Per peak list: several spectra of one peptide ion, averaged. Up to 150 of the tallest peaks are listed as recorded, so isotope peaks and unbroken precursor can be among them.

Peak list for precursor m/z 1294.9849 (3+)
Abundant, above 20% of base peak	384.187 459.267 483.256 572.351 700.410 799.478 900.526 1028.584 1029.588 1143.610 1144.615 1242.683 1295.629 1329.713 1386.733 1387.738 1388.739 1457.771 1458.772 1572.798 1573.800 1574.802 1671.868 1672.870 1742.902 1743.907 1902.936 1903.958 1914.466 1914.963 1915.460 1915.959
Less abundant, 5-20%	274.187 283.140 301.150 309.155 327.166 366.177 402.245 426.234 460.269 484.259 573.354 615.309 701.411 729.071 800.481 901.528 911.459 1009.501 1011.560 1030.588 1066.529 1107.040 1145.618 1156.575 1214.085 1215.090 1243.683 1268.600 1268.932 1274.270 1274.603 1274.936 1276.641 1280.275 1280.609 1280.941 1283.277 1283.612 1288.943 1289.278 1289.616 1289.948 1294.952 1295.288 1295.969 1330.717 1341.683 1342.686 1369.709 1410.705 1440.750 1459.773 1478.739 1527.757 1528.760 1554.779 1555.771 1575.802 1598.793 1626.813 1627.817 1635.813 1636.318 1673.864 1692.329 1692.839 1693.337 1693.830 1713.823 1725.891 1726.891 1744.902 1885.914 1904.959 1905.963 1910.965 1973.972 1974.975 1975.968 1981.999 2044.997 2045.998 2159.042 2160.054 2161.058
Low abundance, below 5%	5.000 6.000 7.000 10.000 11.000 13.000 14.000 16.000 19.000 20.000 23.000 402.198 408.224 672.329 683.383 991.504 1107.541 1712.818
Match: TPTTVNGGTVHFKGEVVNAAC(+57.02)AVDAGSVDQTVQLGQVR (0.99)
PTMs: carbamidomethylation on C21
Calculated mass: 3881.9330 Da
Explained intensity: 68%
Bonds covered: 21 of 37
Residues whose order the peaks leave open: T1-V5, N6-V17, V37-R38
Peak labels:
ion	m/z
y2	274.187
y3	402.245
y4	459.267
y4 isotope	460.269
y5	572.351
y5 isotope	573.354
y6-NH3	683.383
y6	700.410
y6 isotope	701.411
y7	799.478
y7 isotope	800.481
y8	900.526
y8 isotope	901.528
y9-NH3	1011.560
y9	1028.584
y9 isotope	1029.588
y9 2nd isotope	1030.588
y10	1143.610
y10 isotope	1144.615
y10 2nd isotope	1145.618
y11	1242.683
y11 isotope	1243.683
y12	1329.713
y12 isotope	1330.717
y13-NH3	1369.709
y13	1386.733
y13 isotope	1387.738
y13 2nd isotope	1388.739
y14-NH3	1440.750
y14	1457.771
y14 isotope	1458.772
y14 2nd isotope	1459.773
y15-H2O	1554.779
y15-NH3	1555.771
y15	1572.798
y15 isotope	1573.800
y15 2nd isotope	1574.802
y15 3rd isotope	1575.802
y32-NH3++	1626.813
y16	1671.868
y16 isotope	1672.870
y16 2nd isotope	1673.864
y33++	1692.329
y33++ isotope	1692.839
y33++ 2nd isotope	1693.337
y33++ 3rd isotope	1693.830
y17	1742.902
y17 isotope	1743.907
y17 2nd isotope	1744.902
y18-NH3	1885.914
y18	1902.936
y18 isotope	1903.958
y18 2nd isotope	1904.959
y18 3rd isotope	1905.963
y19	1973.972
y19 isotope	1974.975
y19 2nd isotope	1975.968
y20	2044.997
y20 isotope	2045.998
y21	2159.042
y21 isotope	2160.054
y21 2nd isotope	2161.058

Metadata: The sample was taken from Escherichia coli. The spectra were recorded with HCD fragmentation.